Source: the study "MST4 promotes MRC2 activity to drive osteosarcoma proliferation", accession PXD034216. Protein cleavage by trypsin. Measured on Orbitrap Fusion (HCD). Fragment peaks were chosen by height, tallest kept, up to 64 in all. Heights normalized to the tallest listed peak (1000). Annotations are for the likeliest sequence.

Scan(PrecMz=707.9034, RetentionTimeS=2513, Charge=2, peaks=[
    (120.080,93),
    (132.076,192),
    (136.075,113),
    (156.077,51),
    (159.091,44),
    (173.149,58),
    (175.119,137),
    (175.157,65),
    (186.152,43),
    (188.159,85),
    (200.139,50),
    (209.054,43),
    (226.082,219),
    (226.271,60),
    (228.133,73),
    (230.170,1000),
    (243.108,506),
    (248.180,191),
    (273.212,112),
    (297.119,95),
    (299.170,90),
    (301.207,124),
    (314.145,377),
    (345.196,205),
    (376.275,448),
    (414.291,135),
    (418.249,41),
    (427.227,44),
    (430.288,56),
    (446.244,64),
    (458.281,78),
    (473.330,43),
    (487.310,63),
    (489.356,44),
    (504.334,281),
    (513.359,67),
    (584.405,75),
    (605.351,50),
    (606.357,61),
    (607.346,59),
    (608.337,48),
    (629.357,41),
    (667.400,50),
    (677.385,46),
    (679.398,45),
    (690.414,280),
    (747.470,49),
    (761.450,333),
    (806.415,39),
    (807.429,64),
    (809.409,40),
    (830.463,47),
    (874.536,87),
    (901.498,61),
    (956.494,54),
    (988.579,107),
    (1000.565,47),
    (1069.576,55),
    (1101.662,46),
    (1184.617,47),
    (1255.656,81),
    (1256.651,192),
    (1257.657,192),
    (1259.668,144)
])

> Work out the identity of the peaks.
y1 +K[+229.1629]: 376.275
y2 +Q: 504.334
y3 +W: 690.414
y4 +A: 761.450
y5 +I: 874.536
y6 +N: 988.579
y7 +L: 1101.662
b2 +NQ: 243.108
b3 +A: 314.145
b4 +L: 427.227
y2-NH3: 487.310
b2-NH3: 226.082
b3-NH3: 297.119
internal ALN: 299.170
imm. W: 159.091
cleaved tag: 230.170

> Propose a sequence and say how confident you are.
NQALNIAWQK[+229.1629], almost certain

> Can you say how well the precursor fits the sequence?
Error -0.6 ppm vs. calculated m/z 707.9038.

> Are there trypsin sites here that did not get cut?
Missed cleavages: none.

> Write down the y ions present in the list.
y1, y2, y3, y4, y5, y6 and y7.